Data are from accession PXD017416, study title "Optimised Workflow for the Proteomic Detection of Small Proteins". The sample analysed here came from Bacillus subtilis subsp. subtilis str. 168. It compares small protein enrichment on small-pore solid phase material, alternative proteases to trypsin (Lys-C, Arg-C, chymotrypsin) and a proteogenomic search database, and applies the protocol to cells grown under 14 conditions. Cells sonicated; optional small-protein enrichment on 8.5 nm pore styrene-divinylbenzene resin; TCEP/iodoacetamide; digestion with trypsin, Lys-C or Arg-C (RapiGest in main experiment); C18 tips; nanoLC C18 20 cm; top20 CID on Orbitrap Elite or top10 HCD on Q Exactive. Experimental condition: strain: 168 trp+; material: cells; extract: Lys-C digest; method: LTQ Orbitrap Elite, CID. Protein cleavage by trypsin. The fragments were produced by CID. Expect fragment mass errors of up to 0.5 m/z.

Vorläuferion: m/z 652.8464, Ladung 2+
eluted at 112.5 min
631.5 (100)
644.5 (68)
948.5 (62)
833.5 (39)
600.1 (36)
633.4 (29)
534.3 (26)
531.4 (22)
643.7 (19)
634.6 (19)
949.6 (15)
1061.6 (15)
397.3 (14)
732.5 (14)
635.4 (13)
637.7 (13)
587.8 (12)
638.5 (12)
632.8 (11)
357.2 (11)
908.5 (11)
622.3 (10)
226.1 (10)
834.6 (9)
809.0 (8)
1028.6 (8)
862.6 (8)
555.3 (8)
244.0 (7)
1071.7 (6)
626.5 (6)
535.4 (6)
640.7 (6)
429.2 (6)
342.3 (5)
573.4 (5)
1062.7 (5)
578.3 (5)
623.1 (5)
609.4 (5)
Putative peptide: (+43.01)-SLIDTVVHYSK 0.65
Measured neutral mass: 1303.678 Da
Peak annotations:
631.5 (100) (?)
644.5 (68) (?)
948.5 (62) (y8)
833.5 (39) (y7)
600.1 (36) (?)
633.4 (29) (y5)
534.3 (26) (y4)
531.4 (22) (y9++)
643.7 (19) (parent-H2O++)
634.6 (19) (?)
949.6 (15) (y8 isotope)
1061.6 (15) (y9)
397.3 (14) (y3)
732.5 (14) (y6)
635.4 (13) (?)
637.7 (13) (?)
587.8 (12) (y10++)
638.5 (12) (?)
632.8 (11) (?)
357.2 (11) (b3)
908.5 (11) (b8)
622.3 (10) (?)
226.1 (10) (b2-H2O)
834.6 (9) (y7 isotope)
809.0 (8) (?)
1028.6 (8) (?)
862.6 (8) (?)
555.3 (8) (b5-H2O)
244.0 (7) (b2)
1071.7 (6) (b9)
626.5 (6) (?)
535.4 (6) (y4 isotope)
640.7 (6) (?)
429.2 (6) (?)
342.3 (5) (?)
573.4 (5) (b5)
1062.7 (5) (y9 isotope)
578.3 (5) (?)
623.1 (5) (?)
609.4 (5) (?)